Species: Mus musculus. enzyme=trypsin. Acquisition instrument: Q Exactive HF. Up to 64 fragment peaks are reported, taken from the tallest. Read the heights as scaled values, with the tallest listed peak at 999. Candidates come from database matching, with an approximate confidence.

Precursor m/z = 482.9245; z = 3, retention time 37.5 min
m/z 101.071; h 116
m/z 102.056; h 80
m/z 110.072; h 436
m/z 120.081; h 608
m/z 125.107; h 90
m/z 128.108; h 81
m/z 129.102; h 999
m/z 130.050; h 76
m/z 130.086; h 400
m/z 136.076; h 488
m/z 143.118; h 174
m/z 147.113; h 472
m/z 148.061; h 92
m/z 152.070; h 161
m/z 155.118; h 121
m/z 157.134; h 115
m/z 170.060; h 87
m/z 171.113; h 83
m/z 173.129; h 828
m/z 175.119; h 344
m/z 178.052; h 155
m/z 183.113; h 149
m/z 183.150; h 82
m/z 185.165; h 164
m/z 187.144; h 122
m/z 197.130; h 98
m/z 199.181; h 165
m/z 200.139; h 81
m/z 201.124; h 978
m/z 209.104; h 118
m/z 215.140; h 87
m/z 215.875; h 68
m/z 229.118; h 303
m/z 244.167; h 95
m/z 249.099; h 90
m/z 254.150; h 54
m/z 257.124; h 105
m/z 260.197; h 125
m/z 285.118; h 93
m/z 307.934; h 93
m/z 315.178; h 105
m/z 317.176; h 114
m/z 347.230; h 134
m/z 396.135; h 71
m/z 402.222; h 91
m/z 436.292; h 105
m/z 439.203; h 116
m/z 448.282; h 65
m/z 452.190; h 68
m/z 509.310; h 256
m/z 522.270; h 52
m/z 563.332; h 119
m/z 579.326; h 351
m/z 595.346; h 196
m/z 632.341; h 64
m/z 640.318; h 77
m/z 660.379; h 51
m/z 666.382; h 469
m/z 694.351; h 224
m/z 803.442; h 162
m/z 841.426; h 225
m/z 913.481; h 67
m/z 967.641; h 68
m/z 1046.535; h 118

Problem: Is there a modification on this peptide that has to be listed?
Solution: No, nothing to report.

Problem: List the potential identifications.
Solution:
  LSSIDQHAFTSLK	0.99

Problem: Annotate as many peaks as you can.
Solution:
101.071 immonium Q
110.072 immonium H
120.081 immonium F
129.102 y1-H2O
130.086 y1-NH3
147.113 y1
173.129 a2
183.113 b2-H2O
201.124 b2
209.104 internal HA
229.118 internal ID
260.197 y2
347.230 y3
402.222 y7 2+
448.282 y4
452.190 internal DQHA
595.346 y5
666.382 y6
803.442 y7
1046.535 y9

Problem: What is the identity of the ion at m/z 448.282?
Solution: m/z: 448.282 | Ion: y4 | Description: the last 4 residues (TSLK), charge 1+

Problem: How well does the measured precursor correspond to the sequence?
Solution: The theoretical value, m/z 482.9244, yields a relative error of +0.2 ppm.

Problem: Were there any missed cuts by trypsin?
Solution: None.

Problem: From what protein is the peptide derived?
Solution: CD180 antigen (Cd180, Q62192), residues 508 to 520.